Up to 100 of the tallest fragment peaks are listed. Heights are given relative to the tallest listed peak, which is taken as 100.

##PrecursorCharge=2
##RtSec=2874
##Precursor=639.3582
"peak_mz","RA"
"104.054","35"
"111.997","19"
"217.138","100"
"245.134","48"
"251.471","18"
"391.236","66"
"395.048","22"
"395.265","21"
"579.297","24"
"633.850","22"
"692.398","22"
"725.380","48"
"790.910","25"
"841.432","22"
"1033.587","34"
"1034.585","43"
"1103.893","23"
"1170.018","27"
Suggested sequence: MLLDLLGMPFK (0.90)
Error: +7.4 ppm; Explained intensity: 56%; Precursor neutral mass: 1276.702 Da; Residues whose order the peaks leave open: M1-L2, L3-L6, G7-M8, P9-K11
Peak labels: M immonium 104.054 | a2 217.138 | b2 245.134 | y3 391.236 | y5 579.297 | y9 1033.587 | y9 M+1 1034.585

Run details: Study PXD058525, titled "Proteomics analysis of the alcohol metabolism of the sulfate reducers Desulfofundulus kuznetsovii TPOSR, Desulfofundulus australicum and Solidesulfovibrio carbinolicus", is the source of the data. Experimental condition: material: cells; genotype: wild type; treatment: electron donor: ethanol; dose: 20 mM; medium: sulfate basal medium with cobalt and vitamin B12; time: mid-exponential phase. The enzyme used for digestion was trypsin. Fragmentation: HCD; instrument: Orbitrap Exploris 480.